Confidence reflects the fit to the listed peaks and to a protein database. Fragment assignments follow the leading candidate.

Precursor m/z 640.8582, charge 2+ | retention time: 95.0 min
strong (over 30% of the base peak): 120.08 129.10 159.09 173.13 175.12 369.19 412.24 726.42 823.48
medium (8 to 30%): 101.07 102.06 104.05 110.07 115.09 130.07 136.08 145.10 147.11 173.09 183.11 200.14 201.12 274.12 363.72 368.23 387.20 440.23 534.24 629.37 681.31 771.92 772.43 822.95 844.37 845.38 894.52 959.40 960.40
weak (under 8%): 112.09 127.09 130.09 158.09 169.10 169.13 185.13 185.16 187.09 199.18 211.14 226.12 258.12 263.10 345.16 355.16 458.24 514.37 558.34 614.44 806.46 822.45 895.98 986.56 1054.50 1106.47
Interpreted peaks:
175.12	y1+
558.34	y5+
629.37	y6+
726.42	y7+
363.72	y7++
823.48	y8+
412.24	y8++
894.52	y9+
201.12	b2+
387.20	b3+
458.24	b4+
158.09	y1-NH3+
806.46	y8-NH3+
183.11	b2-H2O+
369.19	b3-H2O+
440.23	b4-H2O+
173.13	a2+
169.10	int. AP
226.12	int. PAG
258.12	int. WA
274.12	int. SW
345.16	int. SWA
112.09	immonium R-NH3
159.09	immonium W
Likeliest peptide: LSWAPPAGLVNR
Certainty: secure
PTMs: none | Molecular formula: C59H93N17O15 | Precursor mass error: -1.4 ppm | Intensity explained: 51% | Protein's organism: Dicentrarchus labrax | Neutral mass: 1279.702 Da | Stretches of unproven order: L1-S2, G8-N11

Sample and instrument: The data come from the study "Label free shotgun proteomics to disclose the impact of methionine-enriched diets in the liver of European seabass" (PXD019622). The sample is from Dicentrarchus labrax. Experimental condition: material: liver; time: 85 days of feeding. Protein cleavage by trypsin. Which instrument? Q Exactive.